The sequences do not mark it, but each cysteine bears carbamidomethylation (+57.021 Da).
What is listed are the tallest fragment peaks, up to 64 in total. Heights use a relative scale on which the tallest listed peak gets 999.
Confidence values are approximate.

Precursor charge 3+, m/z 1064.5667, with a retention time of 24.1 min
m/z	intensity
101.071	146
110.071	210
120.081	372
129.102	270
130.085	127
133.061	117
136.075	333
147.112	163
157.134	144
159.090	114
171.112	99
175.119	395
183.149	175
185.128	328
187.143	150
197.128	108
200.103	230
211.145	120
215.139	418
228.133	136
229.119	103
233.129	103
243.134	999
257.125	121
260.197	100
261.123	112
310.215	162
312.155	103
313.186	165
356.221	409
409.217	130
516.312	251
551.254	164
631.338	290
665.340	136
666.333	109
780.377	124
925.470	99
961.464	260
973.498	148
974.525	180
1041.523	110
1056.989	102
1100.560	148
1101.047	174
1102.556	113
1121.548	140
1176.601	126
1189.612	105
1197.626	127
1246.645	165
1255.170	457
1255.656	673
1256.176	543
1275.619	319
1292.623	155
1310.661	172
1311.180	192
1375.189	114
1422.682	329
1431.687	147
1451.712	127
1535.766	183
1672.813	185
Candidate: LELAQQPLVTQLGQHLFSNISQDDLVER (90%)
Modifications: none
Elemental formula: C140H227N39O46
Monoisotopic mass: 3190.6622 Da
Intensity explained: 59%
Cleavages seen: 12 of 27
Protein: Uncharacterized protein (VC_1492, Q9KRZ1)
Observed mass: 3190.678 Da
Identified fragments: y1+ at 175.119; y4+ at 516.312; y5+ at 631.338; y8+ at 961.464; y11+ at 1275.619; y12+ at 1422.682; y13+ at 1535.766; y14+ at 1672.813; y19++ at 1100.560; y22++ at 1255.170; b2+ at 243.134; b3+ at 356.221; y18-NH3++ at 1041.523; y21-H2O++ at 1197.626; y22-NH3++ at 1246.645; y23-NH3++ at 1310.661; b6-NH3+ at 666.333; a2+ at 215.139; internal LA-CO at 157.134; internal LG at 171.112; internal PL-CO at 183.149; internal LA at 185.128; internal AQ at 200.103; internal PL at 211.145; internal NI at 228.133; internal DL at 229.119; internal QQ at 257.125; internal PLV at 310.215; internal LAQ at 313.186; immonium Q at 101.071; immonium H at 110.071; immonium F at 120.081

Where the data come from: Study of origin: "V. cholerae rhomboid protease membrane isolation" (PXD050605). The sample was sourced from Vibrio cholerae O1 biovar El Tor str. N16961. Membrane fractions of Vibrio cholerae wild type, a glpG deletion mutant and an rssP insertion mutant were compared by label-free proteomics. The aim was to find proteins that need the rhomboid proteases GlpG or RssP for membrane localization. Recorded for this sample: strain: N16961; material: membrane fraction; fraction: gel band 10. The protease here was trypsin. The instrument used was Orbitrap Fusion Lumos.